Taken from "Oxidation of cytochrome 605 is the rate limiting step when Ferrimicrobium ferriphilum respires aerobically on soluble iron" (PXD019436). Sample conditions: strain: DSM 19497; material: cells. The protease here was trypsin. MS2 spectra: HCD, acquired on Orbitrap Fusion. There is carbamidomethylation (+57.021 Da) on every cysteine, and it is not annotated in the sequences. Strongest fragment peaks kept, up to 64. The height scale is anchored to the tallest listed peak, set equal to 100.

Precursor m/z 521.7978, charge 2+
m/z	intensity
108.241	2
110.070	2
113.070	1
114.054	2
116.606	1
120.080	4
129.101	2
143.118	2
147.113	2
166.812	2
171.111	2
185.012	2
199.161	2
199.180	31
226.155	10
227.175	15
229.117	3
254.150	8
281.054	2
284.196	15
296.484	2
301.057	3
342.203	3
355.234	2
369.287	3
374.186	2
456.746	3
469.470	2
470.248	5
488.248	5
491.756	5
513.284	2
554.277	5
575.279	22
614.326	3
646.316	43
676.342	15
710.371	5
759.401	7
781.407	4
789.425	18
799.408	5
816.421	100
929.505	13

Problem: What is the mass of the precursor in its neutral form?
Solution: 1041.581 Da, where the mass equals 2 times (m/z − 1.00728).

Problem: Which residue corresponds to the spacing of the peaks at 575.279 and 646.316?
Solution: With a residue mass of 71.037, alanine (A) matches the gap of 71.037.

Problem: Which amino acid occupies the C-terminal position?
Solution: It is serine (S).

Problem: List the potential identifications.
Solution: LLGLASERPS
Confidence in the match: confident
Other candidates: -

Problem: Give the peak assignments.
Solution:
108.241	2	?
110.070	2	?
113.070	1	?
114.054	2	?
116.606	1	?
120.080	4	?
129.101	2	?
143.118	2	?
147.113	2	?
166.812	2	?
171.111	2	?
185.012	2	?
199.161	2	?
199.180	31	a2
226.155	10	?
227.175	15	b2
229.117	3	?
254.150	8	?
281.054	2	?
284.196	15	b3
296.484	2	?
301.057	3	?
342.203	3	?
355.234	2	int LGLA
369.287	3	?
374.186	2	?
456.746	3	y9-17^2+
469.470	2	?
470.248	5	?
488.248	5	y4
491.756	5	?
513.284	2	parent-17^2+
554.277	5	?
575.279	22	y5
614.326	3	?
646.316	43	y6
676.342	15	?
710.371	5	?
759.401	7	y7
781.407	4	?
789.425	18	?
799.408	5	?
816.421	100	y8
929.505	13	y9

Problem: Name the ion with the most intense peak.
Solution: Ion: y8. m/z: 816.421. Corresponds to the last 8 residues (GLASERPS), charge 1+.

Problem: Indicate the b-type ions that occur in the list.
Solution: b2 and b3.